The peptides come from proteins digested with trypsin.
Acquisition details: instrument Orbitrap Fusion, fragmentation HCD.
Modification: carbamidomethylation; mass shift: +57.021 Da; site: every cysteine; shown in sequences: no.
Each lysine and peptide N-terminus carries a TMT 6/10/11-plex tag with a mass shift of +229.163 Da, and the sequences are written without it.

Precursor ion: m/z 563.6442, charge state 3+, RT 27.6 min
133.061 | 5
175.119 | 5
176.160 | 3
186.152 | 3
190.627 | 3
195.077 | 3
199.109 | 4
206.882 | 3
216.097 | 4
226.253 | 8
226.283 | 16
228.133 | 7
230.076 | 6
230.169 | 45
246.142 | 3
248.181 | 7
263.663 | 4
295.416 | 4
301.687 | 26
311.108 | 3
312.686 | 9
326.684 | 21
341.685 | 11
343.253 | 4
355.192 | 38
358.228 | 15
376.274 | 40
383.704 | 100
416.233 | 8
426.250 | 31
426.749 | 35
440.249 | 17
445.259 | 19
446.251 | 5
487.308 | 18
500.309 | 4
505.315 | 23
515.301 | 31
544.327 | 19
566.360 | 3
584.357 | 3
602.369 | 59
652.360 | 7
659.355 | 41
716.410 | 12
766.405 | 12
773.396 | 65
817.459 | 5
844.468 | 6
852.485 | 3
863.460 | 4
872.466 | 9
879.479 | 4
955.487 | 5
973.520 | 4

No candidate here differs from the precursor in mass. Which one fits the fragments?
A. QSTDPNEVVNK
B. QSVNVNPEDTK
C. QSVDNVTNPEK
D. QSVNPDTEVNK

Option C.

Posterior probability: 0.99
Assigned peaks: b5+ at 773.396 | y3+ at 602.369 | intact tag at 230.169 | b4+ at 659.355 | y1+ at 376.274 | y3++ at 301.687 | y2+ at 505.315 | b3+ at 544.327 | b2+ at 445.259 | y2-H2O+ at 487.308 | b1+ at 358.228 | y4+ at 716.410 | b6+ at 872.466 | int DN at 230.076 | a6+ at 844.468 | y5+ at 817.459 | b7+ at 973.520 | int TN at 216.097 | y3-H2O+ at 584.357